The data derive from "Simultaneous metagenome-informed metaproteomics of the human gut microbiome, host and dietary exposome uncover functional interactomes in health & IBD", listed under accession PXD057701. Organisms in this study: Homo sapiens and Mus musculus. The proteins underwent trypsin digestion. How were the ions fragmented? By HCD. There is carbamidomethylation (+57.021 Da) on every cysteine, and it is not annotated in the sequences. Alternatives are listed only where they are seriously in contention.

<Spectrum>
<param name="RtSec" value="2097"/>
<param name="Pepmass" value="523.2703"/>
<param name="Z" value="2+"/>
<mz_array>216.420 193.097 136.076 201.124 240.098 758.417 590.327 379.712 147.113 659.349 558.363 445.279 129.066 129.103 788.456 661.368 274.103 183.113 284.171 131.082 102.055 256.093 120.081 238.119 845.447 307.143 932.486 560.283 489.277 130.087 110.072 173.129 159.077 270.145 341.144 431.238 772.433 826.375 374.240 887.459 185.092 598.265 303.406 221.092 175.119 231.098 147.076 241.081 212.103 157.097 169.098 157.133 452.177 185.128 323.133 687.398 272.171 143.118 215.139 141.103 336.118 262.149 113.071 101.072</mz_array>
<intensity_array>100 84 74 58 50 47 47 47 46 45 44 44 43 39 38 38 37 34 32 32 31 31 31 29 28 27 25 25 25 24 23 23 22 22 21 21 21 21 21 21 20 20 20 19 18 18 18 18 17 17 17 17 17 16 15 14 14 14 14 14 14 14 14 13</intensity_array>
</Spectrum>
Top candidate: ASDLVEFHK
Probability: 99%
Modified residues: none
Molecular formula: C47H72N12O15
Monoisotopic mass: 1044.5240 Da
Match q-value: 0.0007
Protein: Ectonucleotide pyrophosphatase/phosphodiesterase family member 7 (Enpp7, Q3TIW9)
Position in protein: 253-261
Taxon: Mus musculus
Measured neutral mass: 1044.526 Da
Stretches of unproven order: A1-S2
Assignments:
| m/z | ion |
|---|---|
| 102.055 | immonium E |
| 110.072 | immonium H |
| 120.081 | immonium F |
| 129.103 | y1-H2O |
| 130.087 | y1-NH3 |
| 131.082 | a2 |
| 147.113 | y1 |
| 159.077 | b2 |
| 256.093 | b3-H2O |
| 274.103 | b3 |
| 284.171 | y2 |
| 431.238 | y3 |
| 560.283 | y4 |
| 659.349 | y5 |
| 772.433 | y6 |
| 887.459 | y7 |
Probable co-eluting peptide: LSSPATLNSR [z=2] - y1 175.119, b2 201.124, y2 262.149, y4 489.277, y5 590.327, y7 758.417, y8 845.447